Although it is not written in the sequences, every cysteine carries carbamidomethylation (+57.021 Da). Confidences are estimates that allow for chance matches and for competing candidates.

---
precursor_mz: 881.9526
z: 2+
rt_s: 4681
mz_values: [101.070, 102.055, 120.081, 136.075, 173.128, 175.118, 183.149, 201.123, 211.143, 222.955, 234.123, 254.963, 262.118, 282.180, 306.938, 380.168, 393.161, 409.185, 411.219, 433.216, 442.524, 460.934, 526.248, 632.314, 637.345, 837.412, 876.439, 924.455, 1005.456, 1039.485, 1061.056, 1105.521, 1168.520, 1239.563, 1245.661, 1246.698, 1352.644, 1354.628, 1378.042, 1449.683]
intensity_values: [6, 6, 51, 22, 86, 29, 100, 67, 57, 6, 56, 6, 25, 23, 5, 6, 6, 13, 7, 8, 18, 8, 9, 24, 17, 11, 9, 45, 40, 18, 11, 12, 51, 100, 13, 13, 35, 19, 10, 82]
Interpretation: SLLPLAEDSAEYWLR, firm, 99%
Modifications: none | Formula: C81H123N19O25 | Source protein: Uncharacterized protein (HMPREF9195_02346, A0AA87NNN9) | Protein positions: 41-55 | Precursor neutral mass: 1761.891 Da | Residues the ladder does not order: S1-L2, A10-E11, Y12-L14
Marked peaks:
175.12: y1 +R
637.35: y4 +YWL
837.41: y6 +AE
924.46: y7 +S
1039.49: y8 +D
1168.52: y9 +E
1239.56: y10 +A
1352.64: y11 +L
1449.68: y12 +P
201.12: b2 +SL
173.13: a2
183.15: internal LP-CO
211.14: internal LP
282.18: internal PLA
526.25: internal PLAED
102.06: Imm-E
136.08: Imm-Y

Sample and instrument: The sample: material: cell pellet. The peptides result from digestion with trypsin. Spectrometer: Q Exactive.